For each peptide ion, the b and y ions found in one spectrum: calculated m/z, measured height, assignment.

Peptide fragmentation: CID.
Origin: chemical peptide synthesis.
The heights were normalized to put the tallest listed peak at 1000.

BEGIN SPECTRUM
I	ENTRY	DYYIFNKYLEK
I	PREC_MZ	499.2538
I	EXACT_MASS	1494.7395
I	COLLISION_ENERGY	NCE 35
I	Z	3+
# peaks
147.113 [2] [y1]
195.123 [1] [y3++]
276.155 [7] [y2]
279.098 [85] [b2]
340.703 [8] [y5++]
389.239 [16] [y3]
442.161 [32] [b3]
471.258 [115] [y7++]
472.729 [22] [b7++]
527.800 [102] [y8++]
552.303 [21] [y4]
554.261 [5] [b8++]
555.245 [10] [b4]
609.332 [1000] [y9++]
610.803 [52] [b9++]
675.324 [7] [b10++]
680.398 [2] [y5]
690.864 [6] [y10++]
702.313 [3] [b5]
794.441 [3] [y6]
816.356 [3] [b6]
941.509 [2] [y7]
944.451 [2] [b7]
1107.515 [1] [b8]
1220.599 [1] [b9]
END SPECTRUM

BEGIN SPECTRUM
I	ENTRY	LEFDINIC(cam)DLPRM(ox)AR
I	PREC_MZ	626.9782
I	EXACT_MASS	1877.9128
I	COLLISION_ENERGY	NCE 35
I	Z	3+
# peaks
197.099 [4] [y3++]
243.134 [70] [b2]
246.156 [1] [y2]
275.150 [1] [y4++]
323.676 [2] [y5++]
380.218 [16] [y6++]
390.202 [9] [b3]
393.191 [2] [y3]
437.732 [3] [y7++]
505.229 [14] [b4]
517.747 [27] [y8++]
549.293 [2] [y4]
618.313 [19] [b5]
631.311 [8] [y10++]
646.345 [1] [y5]
687.853 [46] [y11++]
732.356 [4] [b6]
743.872 [1] [b12++]
745.366 [131] [y12++]
759.429 [7] [y6]
818.900 [1000] [y13++]
845.440 [4] [b7]
852.908 [1] [b14++]
874.456 [11] [y7]
883.422 [24] [y14++]
1005.471 [1] [b8]
1120.498 [3] [b9]
1233.582 [1] [b10]
END SPECTRUM

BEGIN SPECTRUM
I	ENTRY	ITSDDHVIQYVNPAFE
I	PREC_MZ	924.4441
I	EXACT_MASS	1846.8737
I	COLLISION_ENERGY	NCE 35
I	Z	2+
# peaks
295.129 [100] [y2]
302.171 [12] [b3]
366.166 [16] [y3]
417.198 [17] [b4]
441.222 [9] [b8++]
463.219 [649] [y4]
505.251 [17] [b9++]
532.225 [28] [b5]
577.262 [338] [y5]
586.783 [13] [b10++]
636.317 [21] [b11++]
669.284 [30] [b6]
676.330 [59] [y6]
693.338 [65] [b12++]
716.349 [24] [y12++]
741.865 [56] [b13++]
768.352 [243] [b7]
773.862 [55] [y13++]
777.383 [397] [b14++]
817.378 [115] [y14++]
839.393 [206] [y7]
850.918 [1000] [b15++]
881.436 [287] [b8]
967.452 [144] [y8]
1009.495 [211] [b9]
1080.536 [78] [y9]
1172.558 [141] [b10]
1179.604 [30] [y10]
1271.627 [693] [b11]
1316.663 [39] [y11]
1385.670 [955] [b12]
1431.690 [27] [y12]
1482.722 [14] [b13]
1546.717 [10] [y13]
1553.759 [118] [b14]
1633.749 [10] [y14]
1700.828 [1] [b15]
END SPECTRUM

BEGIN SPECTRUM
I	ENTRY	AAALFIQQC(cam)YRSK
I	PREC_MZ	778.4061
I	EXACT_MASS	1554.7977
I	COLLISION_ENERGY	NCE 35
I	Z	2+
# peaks
234.145 [46] [y2]
327.203 [129] [b4]
390.246 [185] [y3]
421.203 [17] [y6++]
474.271 [350] [b5]
485.232 [34] [y7++]
541.774 [206] [y8++]
553.309 [168] [y4]
587.355 [219] [b6]
615.308 [412] [y9++]
661.837 [56] [b11++]
671.850 [471] [y10++]
705.353 [81] [b12++]
707.369 [502] [y11++]
713.340 [459] [y5]
715.414 [285] [b7]
742.888 [176] [y12++]
841.398 [484] [y6]
843.472 [153] [b8]
969.457 [1000] [y7]
1003.503 [66] [b9]
1082.541 [710] [y8]
1166.566 [39] [b10]
1229.609 [425] [y9]
1322.667 [160] [b11]
1342.694 [47] [y10]
1409.699 [105] [b12]
1413.731 [11] [y11]
1484.768 [5] [y12]
END SPECTRUM